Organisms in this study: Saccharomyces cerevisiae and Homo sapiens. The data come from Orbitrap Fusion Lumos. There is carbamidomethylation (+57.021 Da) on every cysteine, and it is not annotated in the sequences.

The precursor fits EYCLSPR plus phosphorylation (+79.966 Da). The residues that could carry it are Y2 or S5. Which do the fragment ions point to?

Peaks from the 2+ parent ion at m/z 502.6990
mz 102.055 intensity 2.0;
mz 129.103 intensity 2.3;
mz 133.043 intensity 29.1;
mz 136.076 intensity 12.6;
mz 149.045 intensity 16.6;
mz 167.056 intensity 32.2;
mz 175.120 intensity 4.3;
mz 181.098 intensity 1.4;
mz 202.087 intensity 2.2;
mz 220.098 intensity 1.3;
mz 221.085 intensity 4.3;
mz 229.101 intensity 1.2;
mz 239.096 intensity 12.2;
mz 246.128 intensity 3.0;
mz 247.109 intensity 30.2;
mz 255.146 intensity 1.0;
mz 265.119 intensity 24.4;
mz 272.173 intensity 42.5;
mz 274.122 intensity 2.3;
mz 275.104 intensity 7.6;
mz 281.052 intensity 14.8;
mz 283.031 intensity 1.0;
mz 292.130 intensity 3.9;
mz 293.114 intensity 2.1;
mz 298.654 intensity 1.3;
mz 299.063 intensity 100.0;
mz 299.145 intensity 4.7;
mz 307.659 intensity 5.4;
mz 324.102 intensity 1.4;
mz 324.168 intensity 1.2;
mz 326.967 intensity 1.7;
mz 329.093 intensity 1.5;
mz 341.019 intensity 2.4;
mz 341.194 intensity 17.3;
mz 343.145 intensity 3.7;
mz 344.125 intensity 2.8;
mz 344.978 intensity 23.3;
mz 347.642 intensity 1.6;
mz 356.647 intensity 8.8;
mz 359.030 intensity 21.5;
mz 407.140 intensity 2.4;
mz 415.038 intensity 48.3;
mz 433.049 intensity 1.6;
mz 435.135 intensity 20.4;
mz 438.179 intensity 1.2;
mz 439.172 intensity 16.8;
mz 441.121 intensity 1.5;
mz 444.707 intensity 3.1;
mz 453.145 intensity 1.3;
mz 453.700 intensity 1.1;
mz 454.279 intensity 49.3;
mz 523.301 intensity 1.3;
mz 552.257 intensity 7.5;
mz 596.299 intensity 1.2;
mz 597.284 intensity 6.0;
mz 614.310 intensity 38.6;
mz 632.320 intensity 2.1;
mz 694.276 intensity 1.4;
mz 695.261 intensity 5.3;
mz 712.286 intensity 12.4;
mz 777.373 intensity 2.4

It sits on S5: EYCLS[Phospho]PR. S5, not Y2, is consistent with y5^2 at 356.647, y3 at 439.172 and y5 at 712.286.

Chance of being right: 99%
Identified fragments:
102.055	a1
133.043	C(cam) immonium
136.076	Y immonium
175.120	y1
246.128	internal-CL-28
255.146	y2-17
265.119	a2
272.173	y2
274.122	internal-CL
275.104	b2-18
293.114	b2
307.659	y5-98^2
324.102	internal-YC
341.194	y3-98
347.642	y5-18^2
356.647	y5^2
435.135	b3-18
438.179	y6^2
439.172	y3
441.121	internal-CLS[Phospho]
453.145	b3
454.279	y4-98
552.257	y4
614.310	y5-98
694.276	y5-18
695.261	y5-17
712.286	y5
777.373	y6-98